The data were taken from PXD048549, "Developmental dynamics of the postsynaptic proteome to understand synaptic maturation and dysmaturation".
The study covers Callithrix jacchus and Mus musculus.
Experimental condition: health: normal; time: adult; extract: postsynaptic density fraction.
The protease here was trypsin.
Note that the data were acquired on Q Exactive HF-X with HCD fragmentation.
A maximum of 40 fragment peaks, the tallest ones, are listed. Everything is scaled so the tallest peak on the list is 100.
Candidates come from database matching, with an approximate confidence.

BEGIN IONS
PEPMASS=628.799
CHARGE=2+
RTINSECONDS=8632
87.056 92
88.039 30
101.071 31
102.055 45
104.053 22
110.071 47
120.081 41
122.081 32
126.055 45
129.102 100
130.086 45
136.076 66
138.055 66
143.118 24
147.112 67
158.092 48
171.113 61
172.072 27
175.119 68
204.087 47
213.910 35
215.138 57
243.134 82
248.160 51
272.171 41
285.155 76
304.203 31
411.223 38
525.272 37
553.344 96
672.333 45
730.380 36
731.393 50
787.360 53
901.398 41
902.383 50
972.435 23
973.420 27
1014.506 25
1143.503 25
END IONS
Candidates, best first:
1. LGNANDFNYTK - near certain, 99%
Calculated monoisotopic mass: 1255.5833 Da
Cleavages seen: 10 of 10
Protein: Unconventional myosin-Va (MYO5A, A0A8I3WWH3)
Position in protein: 279-289
Measured neutral mass: 1255.583 Da
Residues whose order the peaks leave open: none
Annotation: 147.112 = y1, 248.160 = y2, 411.223 = y3, 525.272 = y4, 672.333 = y5, 787.360 = y6, 901.398 = y7, 972.435 = y8, 1143.503 = y10, 171.113 = b2, 285.155 = b3, 129.102 = y1-H2O, 130.086 = y1-NH3, 143.118 = a2, 87.056 = imm(N), 88.039 = imm(D), 120.081 = imm(F), 136.076 = imm(Y)